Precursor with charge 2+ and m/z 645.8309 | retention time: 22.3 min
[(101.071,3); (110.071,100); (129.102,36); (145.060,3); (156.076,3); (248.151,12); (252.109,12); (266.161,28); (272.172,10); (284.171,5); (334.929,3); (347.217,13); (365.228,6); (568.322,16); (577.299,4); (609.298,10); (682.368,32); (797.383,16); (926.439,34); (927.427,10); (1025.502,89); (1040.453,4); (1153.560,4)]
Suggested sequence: HKVEDNPAQPR
Match confidence: 99%
Other possibilities: none close
Mods: none
Formula: C54H87N19O18
Precursor error: -0.3 ppm
Backbone bonds with an ion: 7 of 10
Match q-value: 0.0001
Measured neutral mass: 1289.647 Da
Matched peaks: 110.071: H immonium, 1025.502: y9, 926.439: y8, 682.368: y6, 266.161: b2, 568.322: y5, 797.383: y7, 347.217: b3-H2O, 248.151: b2-H2O, 272.172: y2, 609.298: b5, 365.228: b3, 577.299: y10++, 101.071: Q immonium

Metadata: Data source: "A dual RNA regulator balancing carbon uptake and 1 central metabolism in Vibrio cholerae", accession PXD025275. The biological source of the sample is Vibrio cholerae O1 biovar El Tor str. N16961. Experimental condition: material: cell lysate immunoprecipitate; genotype: wild type with SPA-tagged vcdP over-expression plasmid; treatment: anti-FLAG pull-down; medium: LB; time: mid-log phase. Cleavage enzyme: trypsin. These are HCD spectra acquired on Q Exactive Plus.